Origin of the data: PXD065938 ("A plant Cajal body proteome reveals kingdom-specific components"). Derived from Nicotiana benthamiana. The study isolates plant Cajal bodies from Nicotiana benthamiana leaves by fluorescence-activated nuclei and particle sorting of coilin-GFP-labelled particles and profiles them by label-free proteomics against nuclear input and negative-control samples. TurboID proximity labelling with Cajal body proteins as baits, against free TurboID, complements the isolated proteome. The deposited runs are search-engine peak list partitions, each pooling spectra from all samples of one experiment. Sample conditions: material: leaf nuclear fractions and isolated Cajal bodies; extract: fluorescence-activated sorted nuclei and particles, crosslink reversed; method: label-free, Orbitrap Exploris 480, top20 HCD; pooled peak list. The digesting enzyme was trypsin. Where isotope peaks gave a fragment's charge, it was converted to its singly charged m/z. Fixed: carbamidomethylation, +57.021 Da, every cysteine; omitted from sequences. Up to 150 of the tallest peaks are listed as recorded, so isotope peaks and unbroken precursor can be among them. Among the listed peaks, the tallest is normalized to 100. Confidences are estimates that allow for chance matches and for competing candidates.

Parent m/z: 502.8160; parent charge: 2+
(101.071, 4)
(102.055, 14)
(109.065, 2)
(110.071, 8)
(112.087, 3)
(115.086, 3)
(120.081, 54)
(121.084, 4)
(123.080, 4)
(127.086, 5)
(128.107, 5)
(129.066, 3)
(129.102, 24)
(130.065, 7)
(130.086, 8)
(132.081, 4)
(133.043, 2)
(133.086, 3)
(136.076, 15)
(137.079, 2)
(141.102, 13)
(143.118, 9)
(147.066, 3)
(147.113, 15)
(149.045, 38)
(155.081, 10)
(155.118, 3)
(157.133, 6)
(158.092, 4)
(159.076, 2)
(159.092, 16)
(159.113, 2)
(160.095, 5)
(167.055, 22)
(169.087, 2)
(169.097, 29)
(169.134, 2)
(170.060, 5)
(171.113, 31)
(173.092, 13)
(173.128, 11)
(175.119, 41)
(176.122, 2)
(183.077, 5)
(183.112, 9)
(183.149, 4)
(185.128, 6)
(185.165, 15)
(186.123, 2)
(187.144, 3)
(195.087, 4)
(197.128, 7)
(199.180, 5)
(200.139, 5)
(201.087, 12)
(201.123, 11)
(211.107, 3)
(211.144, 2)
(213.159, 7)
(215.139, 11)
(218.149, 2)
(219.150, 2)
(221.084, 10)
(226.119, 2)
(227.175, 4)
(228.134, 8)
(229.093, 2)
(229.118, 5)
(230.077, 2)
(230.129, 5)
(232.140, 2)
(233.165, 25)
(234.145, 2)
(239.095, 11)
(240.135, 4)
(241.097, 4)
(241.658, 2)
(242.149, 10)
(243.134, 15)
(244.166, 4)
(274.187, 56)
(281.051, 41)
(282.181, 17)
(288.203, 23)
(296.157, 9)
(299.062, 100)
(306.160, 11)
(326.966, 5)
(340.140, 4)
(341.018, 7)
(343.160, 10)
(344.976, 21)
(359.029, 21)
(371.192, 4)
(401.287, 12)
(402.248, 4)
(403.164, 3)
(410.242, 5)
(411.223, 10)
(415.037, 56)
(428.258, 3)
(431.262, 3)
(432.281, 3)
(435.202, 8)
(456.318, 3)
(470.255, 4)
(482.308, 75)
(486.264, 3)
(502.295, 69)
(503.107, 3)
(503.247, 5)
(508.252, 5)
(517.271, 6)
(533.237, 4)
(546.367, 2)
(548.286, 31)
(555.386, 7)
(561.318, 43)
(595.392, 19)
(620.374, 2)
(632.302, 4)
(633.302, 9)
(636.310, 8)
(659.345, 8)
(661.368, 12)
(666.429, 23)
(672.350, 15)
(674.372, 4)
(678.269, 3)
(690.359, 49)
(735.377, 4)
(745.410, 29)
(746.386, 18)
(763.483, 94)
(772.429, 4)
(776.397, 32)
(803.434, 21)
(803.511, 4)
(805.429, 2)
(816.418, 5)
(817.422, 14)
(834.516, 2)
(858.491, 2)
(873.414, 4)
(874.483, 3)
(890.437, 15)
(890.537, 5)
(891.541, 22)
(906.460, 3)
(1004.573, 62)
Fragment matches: 112.09 Imm-R-NH3 | 143.12 a(2) | 158.09 y(1)-NH3 | 171.11 b(2) | 175.12 y(1) | 176.12 y(1) M+1 | 226.12 int GAP | 240.14 int APA | 242.15 b(3) | 282.18 int PAL | 288.20 y(2) | 410.24 b(5) | 482.31 y(4) | 595.39 y(5) | 620.37 b(7) | 666.43 y(6) | 763.48 y(7) | 834.52 y(8) | 891.54 y(9)
Peptide candidates:
#1 IGAPALPPIR [0.99]
Elemental formula: C47H81N13O11
Calculated mass: 1003.6179 Da
Explained intensity: 21%
Cleavages seen: 9 of 9
Observed mass: 1003.617 Da